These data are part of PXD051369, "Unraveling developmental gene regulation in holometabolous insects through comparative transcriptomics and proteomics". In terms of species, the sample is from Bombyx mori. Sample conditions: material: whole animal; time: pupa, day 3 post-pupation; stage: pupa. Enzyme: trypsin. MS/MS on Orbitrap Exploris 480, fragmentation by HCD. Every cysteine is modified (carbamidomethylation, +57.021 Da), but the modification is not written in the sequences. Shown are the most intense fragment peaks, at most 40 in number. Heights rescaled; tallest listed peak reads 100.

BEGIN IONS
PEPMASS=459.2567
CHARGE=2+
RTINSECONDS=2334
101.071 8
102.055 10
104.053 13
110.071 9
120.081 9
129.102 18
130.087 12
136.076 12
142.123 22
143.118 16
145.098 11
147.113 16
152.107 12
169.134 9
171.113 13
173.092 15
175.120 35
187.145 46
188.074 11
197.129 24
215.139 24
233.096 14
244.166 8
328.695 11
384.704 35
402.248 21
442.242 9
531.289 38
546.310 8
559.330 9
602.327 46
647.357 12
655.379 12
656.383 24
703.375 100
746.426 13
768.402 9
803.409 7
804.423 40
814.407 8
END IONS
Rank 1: LTTAELNR [99%]
Modifications: none | Elemental formula: C38H68N12O14 | Monoisotopic mass: 916.4978 Da | Mass error: +1.1 ppm | Matched intensity: 53% | Protein match: Stathmin (692907, A0A8R2C7C4) | Protein positions: 290-297 | Neutral mass: 916.499 Da
Interpreted peaks: {"703.38": "y6", "187.15": "a2", "602.33": "y5", "804.42": "y7", "531.29": "y4", "175.12": "y1", "197.13": "b2-H2O", "215.14": "b2", "402.25": "y3", "173.09": "int. TA", "145.10": "int. TA-CO", "102.06": "Imm-E"}